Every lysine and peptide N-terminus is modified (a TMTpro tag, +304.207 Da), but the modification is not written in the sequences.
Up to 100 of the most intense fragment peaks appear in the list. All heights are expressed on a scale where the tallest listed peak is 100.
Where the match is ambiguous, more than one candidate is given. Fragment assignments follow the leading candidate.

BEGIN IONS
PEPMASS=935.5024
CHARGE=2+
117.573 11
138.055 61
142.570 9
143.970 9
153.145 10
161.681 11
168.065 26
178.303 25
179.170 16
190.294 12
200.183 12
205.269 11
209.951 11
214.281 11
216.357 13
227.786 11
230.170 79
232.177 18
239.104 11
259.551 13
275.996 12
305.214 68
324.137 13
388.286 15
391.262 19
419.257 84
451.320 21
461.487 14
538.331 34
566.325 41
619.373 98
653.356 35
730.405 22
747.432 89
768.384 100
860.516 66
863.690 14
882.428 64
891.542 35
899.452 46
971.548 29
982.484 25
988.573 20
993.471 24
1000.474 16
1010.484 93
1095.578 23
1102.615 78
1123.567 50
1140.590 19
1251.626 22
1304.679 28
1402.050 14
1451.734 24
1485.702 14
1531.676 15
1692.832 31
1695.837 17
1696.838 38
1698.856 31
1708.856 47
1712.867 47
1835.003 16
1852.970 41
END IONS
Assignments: 451.320 is y1, 619.373 is y3, 747.432 is y4, 860.516 is y5, 988.573 is y6, 1102.615 is y7, 1304.679 is y9, 1451.734 is y10, 419.257 is b1, 566.325 is b2, 653.356 is b3, 768.384 is b4, 882.428 is b5, 1010.484 is b6, 1123.567 is b7, 1251.626 is b8, 730.405 is y4-NH3, 971.548 is y6-NH3, 391.262 is a1, 538.331 is a2, 982.484 is a6, 1095.578 is a7, 305.214 is cleaved tag
Best hit: NFSDNQLQE[Dehydrated]GK
Match confidence: high
Modifications: dehydration on E9
Theoretical neutral mass: 1868.9878 Da
Precursor error: +1.3 ppm
Backbone bonds with an ion: 9 of 10
Source protein: Transgelin-2 (Tagln2, Q9WVA4)
Measured neutral mass: 1868.990 Da

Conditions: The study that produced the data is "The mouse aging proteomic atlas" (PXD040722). Taxonomy: Mus musculus. Protein cleavage by trypsin. The experiment used Orbitrap Fusion Lumos as its mass spectrometer.